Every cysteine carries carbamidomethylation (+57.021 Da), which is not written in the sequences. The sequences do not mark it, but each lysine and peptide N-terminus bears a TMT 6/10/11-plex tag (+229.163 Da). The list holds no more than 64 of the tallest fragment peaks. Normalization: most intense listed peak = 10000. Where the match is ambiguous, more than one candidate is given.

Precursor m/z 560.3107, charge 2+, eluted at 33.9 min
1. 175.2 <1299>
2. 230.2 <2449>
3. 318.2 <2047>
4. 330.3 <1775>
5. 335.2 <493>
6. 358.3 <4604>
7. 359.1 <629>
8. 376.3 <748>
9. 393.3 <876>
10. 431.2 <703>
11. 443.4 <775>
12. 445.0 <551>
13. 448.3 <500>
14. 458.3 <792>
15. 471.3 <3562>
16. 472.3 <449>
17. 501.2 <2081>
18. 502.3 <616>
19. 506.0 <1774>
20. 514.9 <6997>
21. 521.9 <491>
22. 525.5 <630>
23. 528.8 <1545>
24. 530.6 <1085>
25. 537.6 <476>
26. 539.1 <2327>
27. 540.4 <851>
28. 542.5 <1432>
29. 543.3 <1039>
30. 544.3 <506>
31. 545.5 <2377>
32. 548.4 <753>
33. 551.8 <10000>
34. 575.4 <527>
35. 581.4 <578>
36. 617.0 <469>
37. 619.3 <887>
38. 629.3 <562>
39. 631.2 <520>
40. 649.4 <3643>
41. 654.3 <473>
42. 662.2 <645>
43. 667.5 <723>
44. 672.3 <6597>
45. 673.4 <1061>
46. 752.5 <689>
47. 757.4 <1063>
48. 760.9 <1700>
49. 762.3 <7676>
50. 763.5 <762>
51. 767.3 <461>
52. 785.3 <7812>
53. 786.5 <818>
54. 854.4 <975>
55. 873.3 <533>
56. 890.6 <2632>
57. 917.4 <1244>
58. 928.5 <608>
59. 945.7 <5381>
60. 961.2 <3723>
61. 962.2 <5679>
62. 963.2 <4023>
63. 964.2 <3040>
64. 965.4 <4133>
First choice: QLSNLCR
Confidence in the match: 0.95
Chemical formula: C43[13C]4H83N14[15N]O14S
Precursor error: -0.1 ppm
Cleavages seen: 5 of 6
Protein: Metaxin-3 (MTX3, Q5HYI7)
Observed mass: 1118.607 Da
Order not shown by the fragments: S3-N4
What each peak is: y1 175.2 | y2-NH3 318.2 | a1 330.3 | y2 335.2 | b1 358.3 | b1 13C 359.1 | y3-NH3 431.2 | a2 443.4 | y3 448.3 | b2 471.3 | b2 13C 472.3 | precursor-H2O++ 551.8 | y5-H2O 631.2 | y5 649.4 | b4-H2O 654.3 | b4 672.3 | b4 13C 673.4 | y6 762.3 | y6 13C 763.5 | b5-H2O 767.3 | b5 785.3 | b5 13C 786.5 | b6-NH3 928.5 | b6 945.7

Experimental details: Species of origin: Homo sapiens. Conditions of this sample: run type: fraction series; material: hiPSC-derived pancreatic endocrine cells and adult pancreatic islets (mixed in TMT pool); extract: basic pH reversed-phase peptide fraction. Peptides were produced with trypsin as the protease. Fragment spectra were generated by CID and measured on Orbitrap Fusion. Low-resolution MS/MS; allow 0.5 m/z on fragment masses.